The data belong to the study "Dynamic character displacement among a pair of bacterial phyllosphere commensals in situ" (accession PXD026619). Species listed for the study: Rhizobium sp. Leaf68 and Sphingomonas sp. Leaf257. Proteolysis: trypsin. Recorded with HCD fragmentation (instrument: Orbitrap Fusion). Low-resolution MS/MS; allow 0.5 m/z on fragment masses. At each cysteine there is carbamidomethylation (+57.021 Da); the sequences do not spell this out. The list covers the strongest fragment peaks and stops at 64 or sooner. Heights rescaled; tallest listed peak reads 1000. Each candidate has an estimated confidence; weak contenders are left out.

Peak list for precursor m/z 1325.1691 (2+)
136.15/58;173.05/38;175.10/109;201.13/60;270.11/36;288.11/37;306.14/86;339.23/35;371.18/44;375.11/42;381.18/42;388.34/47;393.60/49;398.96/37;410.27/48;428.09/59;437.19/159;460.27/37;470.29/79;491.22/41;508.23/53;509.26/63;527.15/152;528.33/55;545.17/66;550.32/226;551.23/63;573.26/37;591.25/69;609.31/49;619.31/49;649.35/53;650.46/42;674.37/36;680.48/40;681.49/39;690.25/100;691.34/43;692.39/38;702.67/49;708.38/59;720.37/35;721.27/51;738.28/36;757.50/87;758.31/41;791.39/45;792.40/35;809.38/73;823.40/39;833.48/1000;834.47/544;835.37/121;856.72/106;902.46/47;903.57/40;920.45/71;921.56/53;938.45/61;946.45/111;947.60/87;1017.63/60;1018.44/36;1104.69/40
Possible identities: {"TVTDAGYTEPTPIQASAIPSVLMMR": "99%"}
PTMs: none
Monoisotopic mass: 2648.3190 Da
Backbone bonds with an ion: 15 of 24
Neutral mass: 2648.324 Da
Stretches of unproven order: T1-V2, T3-G6, P10-T11, P12-A15, P19-S20
Ion assignments: 136.15 [Y immonium], 173.05 [a(2)+], 175.10 [y(1)+], 201.13 [b(2)+], 288.11 [y(2)-H2O+], 306.14 [y(2)+], 437.19 [y(3)+], 460.27 [a(5)+], 470.29 [b(5)-H2O+], 527.15 [b(6)-H2O+], 528.33 [b(6)-H2O+ M+1], 545.17 [b(6)+], 550.32 [y(4)+], 551.23 [y(4)+ M+1], 649.35 [y(5)+], 690.25 [b(7)-H2O+], 708.38 [b(7)+], 757.50 [y(14)++], 791.39 [b(8)-H2O+], 809.38 [b(8)+], 833.48 [y(7)+], 834.47 [y(7)+ M+1], 856.72 [y(16)++], 920.45 [b(9)-H2O+], 921.56 [b(9)-H2O+ M+1], 938.45 [b(9)+], 946.45 [y(8)+], 1017.63 [y(9)+], 1018.44 [y(9)+ M+1], 1104.69 [y(10)+]